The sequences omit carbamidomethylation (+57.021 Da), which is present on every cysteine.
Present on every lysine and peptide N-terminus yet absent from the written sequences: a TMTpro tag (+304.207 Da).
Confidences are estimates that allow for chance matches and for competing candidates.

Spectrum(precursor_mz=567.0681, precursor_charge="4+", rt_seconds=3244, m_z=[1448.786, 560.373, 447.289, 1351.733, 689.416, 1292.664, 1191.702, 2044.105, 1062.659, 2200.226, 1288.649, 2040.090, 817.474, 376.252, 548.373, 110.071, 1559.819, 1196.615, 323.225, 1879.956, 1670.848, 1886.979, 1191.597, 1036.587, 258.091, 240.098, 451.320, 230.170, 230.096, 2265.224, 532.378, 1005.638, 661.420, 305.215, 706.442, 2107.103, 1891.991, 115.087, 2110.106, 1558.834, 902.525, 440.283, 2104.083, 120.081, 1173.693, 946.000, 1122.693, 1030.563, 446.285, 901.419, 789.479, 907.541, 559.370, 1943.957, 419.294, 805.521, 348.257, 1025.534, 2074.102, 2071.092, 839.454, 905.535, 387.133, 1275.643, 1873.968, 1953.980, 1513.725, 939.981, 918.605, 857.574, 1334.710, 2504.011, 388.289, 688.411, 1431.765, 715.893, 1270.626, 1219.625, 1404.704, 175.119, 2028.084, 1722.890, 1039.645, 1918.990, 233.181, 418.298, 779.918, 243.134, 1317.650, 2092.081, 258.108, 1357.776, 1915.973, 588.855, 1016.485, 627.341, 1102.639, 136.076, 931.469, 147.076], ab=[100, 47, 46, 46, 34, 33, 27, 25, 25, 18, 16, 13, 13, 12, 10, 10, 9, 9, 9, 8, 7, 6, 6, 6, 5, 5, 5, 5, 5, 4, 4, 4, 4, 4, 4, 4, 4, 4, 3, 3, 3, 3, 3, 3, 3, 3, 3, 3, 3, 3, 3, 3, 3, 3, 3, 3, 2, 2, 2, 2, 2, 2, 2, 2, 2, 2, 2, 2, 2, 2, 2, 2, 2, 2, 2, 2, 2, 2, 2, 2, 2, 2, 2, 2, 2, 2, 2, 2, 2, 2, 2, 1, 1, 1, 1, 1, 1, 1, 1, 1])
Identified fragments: int(PC-CO) = 230.10; int(EQ-H2O) = 240.10; int(LE) = 243.13; int(PC) = 258.09; int(EQ) = 258.11; intact tag = 305.22; a1 = 348.26; b1 = 376.25; int(PCE) = 387.13; a2 = 419.29; b2 = 447.29; y1 = 451.32; a3 = 532.38; y2 = 548.37; b3 = 560.37; a4 = 661.42; b4 = 689.42; y10-H2O++ = 715.89; y11-H2O++ = 779.92; a5 = 789.48; y4 = 805.52; b5 = 817.47; y5 = 918.61; y6 = 1005.64; y7 = 1062.66; y8-H2O = 1173.69; y8 = 1191.70; y9-NH3 = 1334.71; y9 = 1351.73; y10-NH3 = 1431.77; y10 = 1448.79; y11-H2O = 1558.83; y11-NH3 = 1559.82
Proposed sequence: AALEQPCEGSLTRPK (confidence 99%)
Formula: C85[13C]14H167N23[15N]4O30S | Calculated mass: 2264.2444 Da | Precursor error: -0.5 ppm | Matched intensity: 60% | Cleavages seen: 13 of 14 | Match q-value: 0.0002 | From protein: Complexin-2 (Cplx2, P84087) | Protein positions: 84-98 | Taxon: Rattus norvegicus | Residues whose order the peaks leave open: T12-R13

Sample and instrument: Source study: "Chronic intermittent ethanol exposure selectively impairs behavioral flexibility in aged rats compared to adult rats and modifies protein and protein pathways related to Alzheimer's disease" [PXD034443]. Source organism: Rattus norvegicus. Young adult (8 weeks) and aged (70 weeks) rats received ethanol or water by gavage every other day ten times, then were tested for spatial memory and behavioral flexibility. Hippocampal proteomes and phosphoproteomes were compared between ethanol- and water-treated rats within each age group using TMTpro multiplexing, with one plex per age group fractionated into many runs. The sample: material: hippocampus; time: young adult (8 weeks old at start); tmt mix: ethanol gavage and water gavage rats; fraction: 6. The peptides result from digestion with trypsin. Data were collected on Q Exactive HF.